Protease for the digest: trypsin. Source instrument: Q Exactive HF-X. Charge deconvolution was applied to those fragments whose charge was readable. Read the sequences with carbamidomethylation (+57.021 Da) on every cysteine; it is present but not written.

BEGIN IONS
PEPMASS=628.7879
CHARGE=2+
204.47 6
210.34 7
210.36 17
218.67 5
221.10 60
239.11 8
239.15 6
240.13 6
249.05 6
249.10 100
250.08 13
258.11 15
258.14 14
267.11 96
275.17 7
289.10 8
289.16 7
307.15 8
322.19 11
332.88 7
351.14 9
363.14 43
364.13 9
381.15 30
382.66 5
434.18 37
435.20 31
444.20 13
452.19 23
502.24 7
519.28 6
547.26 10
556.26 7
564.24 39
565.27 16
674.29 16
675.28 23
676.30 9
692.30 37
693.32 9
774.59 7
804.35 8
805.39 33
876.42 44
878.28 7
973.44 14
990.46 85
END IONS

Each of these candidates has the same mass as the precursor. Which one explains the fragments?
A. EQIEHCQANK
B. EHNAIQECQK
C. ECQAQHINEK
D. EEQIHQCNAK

Choice B, EHNAIQECQK. b and y ions with a match: 1 for A, 11 for B, 0 for C and 0 for D.

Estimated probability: 0.99
Ions assigned: 249.10: b2-H2O; 267.11: b2; 990.46: y8; 876.42: y7; 363.14: b3-H2O; 564.24: y4; 692.30: y5; 434.18: b4-H2O; 805.39: y6; 435.20: y3; 381.15: b3; 452.19: b4; 675.28: y5-NH3; 674.29: y5-H2O; 565.27: b5; 258.11: internal QE; 973.44: y8-NH3; 258.14: y2-NH3; 547.26: b5-H2O; 364.13: b3-NH3; 676.30: b6-NH3; 289.10: internal CQ; 239.11: a2; 275.17: y2